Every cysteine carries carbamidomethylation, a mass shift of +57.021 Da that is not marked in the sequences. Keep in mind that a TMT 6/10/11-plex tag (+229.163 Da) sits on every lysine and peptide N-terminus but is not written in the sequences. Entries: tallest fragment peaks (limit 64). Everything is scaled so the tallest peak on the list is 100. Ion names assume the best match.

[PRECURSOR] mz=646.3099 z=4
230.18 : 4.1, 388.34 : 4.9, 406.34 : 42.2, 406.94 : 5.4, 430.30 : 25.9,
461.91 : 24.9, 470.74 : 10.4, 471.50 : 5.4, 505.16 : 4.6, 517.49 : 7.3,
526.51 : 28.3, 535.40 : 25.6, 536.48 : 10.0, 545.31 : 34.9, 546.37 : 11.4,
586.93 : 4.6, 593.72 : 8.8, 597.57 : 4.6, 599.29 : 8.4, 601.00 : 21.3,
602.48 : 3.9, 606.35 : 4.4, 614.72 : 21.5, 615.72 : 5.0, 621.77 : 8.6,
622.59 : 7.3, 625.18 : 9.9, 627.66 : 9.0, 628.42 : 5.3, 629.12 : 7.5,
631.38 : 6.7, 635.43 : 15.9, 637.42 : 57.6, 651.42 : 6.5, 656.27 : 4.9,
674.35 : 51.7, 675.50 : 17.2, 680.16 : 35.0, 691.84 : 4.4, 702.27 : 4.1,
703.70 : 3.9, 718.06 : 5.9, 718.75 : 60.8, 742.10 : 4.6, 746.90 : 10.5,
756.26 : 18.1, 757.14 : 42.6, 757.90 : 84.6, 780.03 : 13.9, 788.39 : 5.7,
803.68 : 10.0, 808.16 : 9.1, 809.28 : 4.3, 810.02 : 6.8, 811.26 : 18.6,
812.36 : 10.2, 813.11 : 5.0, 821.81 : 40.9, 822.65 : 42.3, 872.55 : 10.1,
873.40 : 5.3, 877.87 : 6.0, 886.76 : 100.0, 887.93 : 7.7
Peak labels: 406.34: y7 2+; 430.30: y4; 461.91: y12 3+ or y8-H2O 2+; 470.74: y8 2+; 535.40: y9 2+; 545.31: y5; 546.37: y5 M+1; 599.29: b3-NH3; 601.00: b8 2+; 674.35: y6; 675.50: y6 M+1; 680.16: b15 3+; 691.84: y12 2+; 718.75: b16 3+; 756.26: y13 2+ or b17 3+; 757.14: b11 2+; 780.03: b18 3+; 803.68: b19 3+; 811.26: y7; 812.36: y7 M+1; 821.81: b12 2+; 886.76: b13 2+
Proposed sequence: ETRPTQEETPDEEHEDLAAR [99%]
PTMs: only the fixed ones
Elemental formula: C103[13C]4H169N30[15N]O43
Calculated mass: 2581.2095 Da
Explained intensity: 57%
Bonds covered: 9 of 19
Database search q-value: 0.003
Protein: 40S ribosomal protein S15-3 (PAPYR_5395, A0ABQ8UHZ8)
Protein's organism: Paratrimastix pyriformis
Measured neutral mass: 2581.210 Da

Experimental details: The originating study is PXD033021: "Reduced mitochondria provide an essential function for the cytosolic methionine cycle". The biological source of the sample is Paratrimastix pyriformis. Experimental condition: material: cells; tmt channels: differential centrifugation subcellular fractions (LOPIT). The proteins had been digested by trypsin. The measurements used Orbitrap Fusion as the mass spectrometer and CID for fragmentation. Fragments were measured at unit resolution, so match them within 0.5 m/z.